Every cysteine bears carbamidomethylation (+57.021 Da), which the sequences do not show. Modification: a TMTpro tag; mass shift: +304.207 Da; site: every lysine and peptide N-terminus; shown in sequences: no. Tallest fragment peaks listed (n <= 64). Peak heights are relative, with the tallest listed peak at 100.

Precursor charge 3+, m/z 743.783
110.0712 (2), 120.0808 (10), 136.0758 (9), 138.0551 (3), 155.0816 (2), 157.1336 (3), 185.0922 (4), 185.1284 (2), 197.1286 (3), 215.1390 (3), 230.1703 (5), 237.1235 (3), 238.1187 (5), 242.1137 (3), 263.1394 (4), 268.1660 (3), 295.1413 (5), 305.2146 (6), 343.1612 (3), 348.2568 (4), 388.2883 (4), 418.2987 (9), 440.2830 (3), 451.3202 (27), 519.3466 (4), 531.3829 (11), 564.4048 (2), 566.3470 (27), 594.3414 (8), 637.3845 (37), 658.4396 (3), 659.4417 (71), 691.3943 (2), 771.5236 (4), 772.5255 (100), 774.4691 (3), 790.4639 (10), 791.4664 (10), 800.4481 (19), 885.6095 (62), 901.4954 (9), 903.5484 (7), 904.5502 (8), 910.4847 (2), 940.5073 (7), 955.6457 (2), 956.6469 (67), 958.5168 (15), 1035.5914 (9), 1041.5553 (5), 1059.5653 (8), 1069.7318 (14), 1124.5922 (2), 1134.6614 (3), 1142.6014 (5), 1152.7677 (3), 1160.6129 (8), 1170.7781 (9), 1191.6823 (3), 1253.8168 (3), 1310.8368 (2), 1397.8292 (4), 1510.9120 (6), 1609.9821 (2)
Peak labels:
451.3202 → y1
566.3470 → y2
637.3845 → y3
800.4481 → y4
901.4954 → y5
958.5168 → y6
1059.5653 → y7
1160.6129 → y8
418.2987 → b1
531.3829 → b2
659.4417 → b3
772.5255 → b4
885.6095 → b5
956.6469 → b6
1069.7318 → b7
1170.7781 → b8
940.5073 → y6-H2O
1041.5553 → y7-H2O
1142.6014 → y8-H2O
1152.7677 → b8-H2O
1253.8168 → b9-H2O
1310.8368 → b10-H2O
157.1336 → internal LA-CO
185.1284 → internal LA
197.1286 → internal IT-H2O
215.1390 → internal IT
136.0758 → Y immonium
305.2146 → intact tag
Likeliest peptide: LLQILAITTGTYADK [almost certain]
PTMs: only the fixed ones
Cleavages seen: 14 of 14
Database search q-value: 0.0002
Protein match: HECT and RLD domain containing E3 ubiquitin protein ligase family member 1 (Herc1, A0A0G2JTT6)
Protein's organism: Rattus norvegicus
Residues whose order the peaks leave open: none

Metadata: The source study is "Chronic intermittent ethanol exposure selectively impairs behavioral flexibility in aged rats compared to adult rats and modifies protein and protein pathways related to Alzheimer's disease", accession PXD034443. The biological material was derived from Rattus norvegicus. The sample: material: hippocampus; time: young adult (8 weeks old at start); tmt mix: ethanol gavage and water gavage rats; fraction: 11. Protease used: trypsin. The experiment used Q Exactive HF as its mass spectrometer.